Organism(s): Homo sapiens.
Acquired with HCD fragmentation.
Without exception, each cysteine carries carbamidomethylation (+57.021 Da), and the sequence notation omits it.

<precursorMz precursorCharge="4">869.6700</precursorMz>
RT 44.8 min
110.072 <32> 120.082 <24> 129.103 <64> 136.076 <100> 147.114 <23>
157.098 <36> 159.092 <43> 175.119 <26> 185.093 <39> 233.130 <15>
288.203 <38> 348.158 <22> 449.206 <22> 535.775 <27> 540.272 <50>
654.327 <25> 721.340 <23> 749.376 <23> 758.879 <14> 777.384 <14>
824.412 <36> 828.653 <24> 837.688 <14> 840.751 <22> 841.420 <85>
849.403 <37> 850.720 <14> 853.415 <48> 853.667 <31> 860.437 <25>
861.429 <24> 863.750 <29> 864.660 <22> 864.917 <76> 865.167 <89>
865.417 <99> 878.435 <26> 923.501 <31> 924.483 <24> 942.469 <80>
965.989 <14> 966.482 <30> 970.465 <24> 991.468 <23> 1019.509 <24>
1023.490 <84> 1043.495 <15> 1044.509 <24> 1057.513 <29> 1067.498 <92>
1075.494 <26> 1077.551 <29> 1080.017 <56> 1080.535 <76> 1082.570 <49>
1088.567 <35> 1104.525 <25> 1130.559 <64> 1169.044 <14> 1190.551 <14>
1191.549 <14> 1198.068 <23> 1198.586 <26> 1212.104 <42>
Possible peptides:
* (ac)-GSEASPIGKSPYTLDSLYWSVKPASSSFGSEAK: 80%
* something unlisted: 20%
Observed mass: 3474.651 Da
Marked peaks: 120.082: imm. F, 129.103: y1-H2O, 136.076: imm. Y, 147.114: y1, 159.092: imm. W, 348.158: int SPY, 449.206: int SPYT, 840.751: y23^3, 864.917: b17-NH3^2, 865.167: prec-H2O^4, 865.417: prec-NH3^4, 965.989: y18^2, 970.465: y10, 1023.490: y19^2, 1067.498: y11, 1080.017: y20^2, 1130.559: y21^2, 1198.586: b12-H2O, 1212.104: y22^2